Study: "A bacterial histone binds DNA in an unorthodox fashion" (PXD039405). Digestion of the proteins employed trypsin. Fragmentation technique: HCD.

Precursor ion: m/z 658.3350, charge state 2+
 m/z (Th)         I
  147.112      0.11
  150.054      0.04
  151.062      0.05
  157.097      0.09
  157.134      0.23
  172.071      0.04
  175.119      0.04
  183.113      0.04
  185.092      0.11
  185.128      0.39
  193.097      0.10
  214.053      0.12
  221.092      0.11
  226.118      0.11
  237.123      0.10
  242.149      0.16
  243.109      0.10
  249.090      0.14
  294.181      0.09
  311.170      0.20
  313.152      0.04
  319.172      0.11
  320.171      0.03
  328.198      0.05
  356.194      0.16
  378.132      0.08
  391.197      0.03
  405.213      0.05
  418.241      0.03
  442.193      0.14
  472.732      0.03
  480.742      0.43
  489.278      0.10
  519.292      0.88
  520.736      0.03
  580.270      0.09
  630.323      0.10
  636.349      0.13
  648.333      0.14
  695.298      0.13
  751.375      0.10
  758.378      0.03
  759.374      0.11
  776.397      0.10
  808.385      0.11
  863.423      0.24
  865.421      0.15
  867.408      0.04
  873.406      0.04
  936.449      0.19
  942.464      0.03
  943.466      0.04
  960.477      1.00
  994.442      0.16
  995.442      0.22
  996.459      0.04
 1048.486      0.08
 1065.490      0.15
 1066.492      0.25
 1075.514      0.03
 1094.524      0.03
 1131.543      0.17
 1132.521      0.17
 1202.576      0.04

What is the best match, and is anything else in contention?
1. LAGNPSQEPQFK - secure

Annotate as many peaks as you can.
960.477 -> y8, 519.292 -> y4, 480.742 -> y8++, 185.128 -> b2, 863.423 -> y7, 157.134 -> a2, 1131.543 -> y10, 356.194 -> b4, 242.149 -> b3, 442.193 -> int PSQE, 648.333 -> y5, 185.092 -> int PS, 147.112 -> y1, 226.118 -> int PQ, 776.397 -> y6, 243.109 -> int AGN, 630.323 -> y5-H2O, 294.181 -> y2, 157.097 -> int PS-CO, 328.198 -> a4, 405.213 -> y3-NH3, 172.071 -> int GN, 313.152 -> int PSQ, 1202.576 -> y11, 942.464 -> y8-H2O, 758.378 -> y6-H2O

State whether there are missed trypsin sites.
It has none.